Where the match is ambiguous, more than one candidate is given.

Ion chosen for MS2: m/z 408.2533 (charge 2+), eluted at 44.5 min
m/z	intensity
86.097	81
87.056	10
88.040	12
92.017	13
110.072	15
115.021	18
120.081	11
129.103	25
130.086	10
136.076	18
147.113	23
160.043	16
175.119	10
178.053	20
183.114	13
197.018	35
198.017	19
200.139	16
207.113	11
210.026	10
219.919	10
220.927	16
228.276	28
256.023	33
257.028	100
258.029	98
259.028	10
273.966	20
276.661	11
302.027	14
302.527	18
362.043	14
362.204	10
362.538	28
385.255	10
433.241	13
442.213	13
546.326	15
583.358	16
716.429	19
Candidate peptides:
#1 VGLLASGAK - 0.99
Elemental formula: C36H66N10O11
Theoretical neutral mass: 814.4913 Da
Bond coverage: 5 of 8
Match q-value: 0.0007
Order not shown by the fragments: G2-L3, S6-A8
Assignments: 147.113 is y1, 362.204 is y4, 433.241 is y5, 546.326 is y6, 716.429 is y8, 130.086 is y1-NH3, 200.139 is y2-H2O, 129.103 is a2, 86.097 is imm(L/I)

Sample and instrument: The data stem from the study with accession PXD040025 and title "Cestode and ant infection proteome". The biological material was derived from Temnothorax nylanderi. Enzyme: trypsin. Fragmentation was carried out by HCD, with Q Exactive HF as the instrument.